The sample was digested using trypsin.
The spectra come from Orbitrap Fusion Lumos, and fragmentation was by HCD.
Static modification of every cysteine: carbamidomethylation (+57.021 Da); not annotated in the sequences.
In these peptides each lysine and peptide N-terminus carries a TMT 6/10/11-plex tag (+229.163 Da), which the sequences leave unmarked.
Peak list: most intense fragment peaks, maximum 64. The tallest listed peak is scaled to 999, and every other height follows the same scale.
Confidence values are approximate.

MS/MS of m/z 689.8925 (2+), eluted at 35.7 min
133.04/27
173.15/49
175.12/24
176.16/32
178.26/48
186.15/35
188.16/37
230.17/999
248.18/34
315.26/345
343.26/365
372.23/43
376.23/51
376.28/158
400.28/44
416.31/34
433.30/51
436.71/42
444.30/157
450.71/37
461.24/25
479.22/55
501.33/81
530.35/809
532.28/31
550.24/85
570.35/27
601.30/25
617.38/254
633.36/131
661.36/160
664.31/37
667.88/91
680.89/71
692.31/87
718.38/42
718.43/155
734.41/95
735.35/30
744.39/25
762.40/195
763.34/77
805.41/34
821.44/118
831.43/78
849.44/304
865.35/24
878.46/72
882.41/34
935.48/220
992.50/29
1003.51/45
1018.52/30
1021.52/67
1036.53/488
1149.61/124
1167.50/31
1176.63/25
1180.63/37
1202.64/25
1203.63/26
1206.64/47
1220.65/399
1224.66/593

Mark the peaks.
376.28 -> y1 | 433.30 -> y2 | 530.35 -> y3 | 617.38 -> y4 | 718.43 -> y5 | 878.46 -> y6 | 935.48 -> y7 | 1036.53 -> y8 | 343.26 -> b1 | 444.30 -> b2 | 501.33 -> b3 | 661.36 -> b4 | 762.40 -> b5 | 849.44 -> b6 | 1003.51 -> b8 | 1018.52 -> y8-H2O | 744.39 -> b5-H2O | 831.43 -> b6-H2O | 315.26 -> a1 | 416.31 -> a2 | 633.36 -> a4 | 734.41 -> a5 | 821.44 -> a6 | 680.89 -> precursor-H2O^2 | 133.04 -> C(cam) immonium | 230.17 -> tag ion

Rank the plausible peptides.
  ITGCTSPGK, near certain, 99%

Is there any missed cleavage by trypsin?
Missed cleavages: none.

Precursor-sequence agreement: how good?
The mass error is +0.9 ppm, as the calculated m/z is 689.8919.

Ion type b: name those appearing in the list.
b1, b2, b3, b4, b5, b6 and b8.

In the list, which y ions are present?
y1, y2, y3, y4, y5, y6, y7 and y8.